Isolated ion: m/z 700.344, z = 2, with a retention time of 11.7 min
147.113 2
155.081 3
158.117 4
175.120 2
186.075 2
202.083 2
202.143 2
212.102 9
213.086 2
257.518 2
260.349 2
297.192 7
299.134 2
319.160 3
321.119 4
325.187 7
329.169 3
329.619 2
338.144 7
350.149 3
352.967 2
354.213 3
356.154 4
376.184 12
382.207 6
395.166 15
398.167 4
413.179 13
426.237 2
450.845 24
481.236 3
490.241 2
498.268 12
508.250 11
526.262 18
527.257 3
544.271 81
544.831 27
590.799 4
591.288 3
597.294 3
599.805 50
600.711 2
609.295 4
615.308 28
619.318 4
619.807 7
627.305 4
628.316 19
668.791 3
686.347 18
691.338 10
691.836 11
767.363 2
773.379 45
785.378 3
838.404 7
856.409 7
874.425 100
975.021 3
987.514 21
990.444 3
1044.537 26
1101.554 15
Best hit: SGGPGGLTSAAPAGGDK - 0.99
PTMs: none
Formula: C57H94N18O23
Calculated mass: 1398.6739 Da
Intensity explained: 84%
Cleavages seen: 13 of 16
Measured neutral mass: 1398.673 Da
Fragment assignments: 147.113 y1 +K; 319.160 y3 +GD; 376.184 y4 +G; 544.271 y6 +PA; 615.308 y7 +A; 686.347 y8 +A; 773.379 y9 +S; 874.425 y10 +T; 987.514 y11 +L; 1044.537 y12 +G; 1101.554 y13 +G; 599.805 y14²⁺ +P; 628.316 y15²⁺ +G; 202.083 b3 +SGG; 299.134 b4 +P; 356.154 b5 +G; 413.179 b6 +G; 526.262 b7 +L; 627.305 b8 +T; 785.378 b10 +SA; 856.409 b11 +A; 597.294 y7-H2O; 590.799 y14-H2O²⁺; 591.288 y14-NH3²⁺; 619.318 y15-H2O²⁺; 619.807 y15-NH3²⁺; 338.144 b5-H2O; 395.166 b6-H2O; 508.250 b7-H2O; 609.295 b8-H2O; 767.363 b10-H2O; 838.404 b11-H2O; 498.268 a7; 691.338 precursor-H2O²⁺; 691.836 precursor-NH3²⁺; 155.081 int(GP); 212.102 int(GGP); 325.187 int(PGGL); 398.167 int(PAGGD); 426.237 int(PGGLT)

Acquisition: The biological source of the sample is Homo sapiens. Sample details: run type: fraction series; strain: HEK293; material: cells; fraction: 04. The method of fragmentation was HCD.